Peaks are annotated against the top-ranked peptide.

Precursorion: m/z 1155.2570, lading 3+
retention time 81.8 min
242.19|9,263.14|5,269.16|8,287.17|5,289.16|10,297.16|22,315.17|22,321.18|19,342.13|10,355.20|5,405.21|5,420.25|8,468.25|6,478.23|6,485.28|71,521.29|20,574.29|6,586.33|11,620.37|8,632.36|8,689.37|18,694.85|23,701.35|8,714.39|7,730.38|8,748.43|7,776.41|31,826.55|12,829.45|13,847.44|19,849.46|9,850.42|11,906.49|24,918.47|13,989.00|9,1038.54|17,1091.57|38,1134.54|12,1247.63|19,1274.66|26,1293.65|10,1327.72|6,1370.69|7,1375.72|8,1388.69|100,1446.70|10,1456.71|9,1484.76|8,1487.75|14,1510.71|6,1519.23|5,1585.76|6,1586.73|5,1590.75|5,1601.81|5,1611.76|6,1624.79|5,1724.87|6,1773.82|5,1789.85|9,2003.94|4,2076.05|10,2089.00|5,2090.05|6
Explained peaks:
850.42 → y7
1388.69 → y12
694.85 → y12^2
1487.75 → y13
2089.00 → y18
1611.76 → y27^2
242.19 → b2
1134.54 → b9
1247.63 → b10
1375.72 → b11
1601.81 → b13
989.00 → b16^2
2076.05 → b17
1038.54 → b17^2
1370.69 → y12-H2O
342.13 → int PED
355.20 → int KPE
701.35 → int PEDFLV
Best hit: IKWDEYGEIIKPEDFLVPELQATEEEKSK
Assignment confidence: 0.90
PTMs: none; Formula: C158H243N35O52; Calculated mass: 3462.7446 Da; Error: +1.3 ppm; Matched intensity: 33%; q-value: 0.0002; Source protein: Cleavage and polyadenylation specificity factor subunit 2 (Cpsf2, O35218); Protein's organism: Mus musculus; Precursor neutral mass: 3462.749 Da

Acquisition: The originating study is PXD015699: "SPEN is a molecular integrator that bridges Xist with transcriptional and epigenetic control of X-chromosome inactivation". Source organism: Mus musculus. Recorded for this sample: material: nuclear extract; extract: GFP-trap immunoprecipitate. The digest was prepared with trypsin. The fragmentation method was HCD, and the measurements were made on Q Exactive HF-X.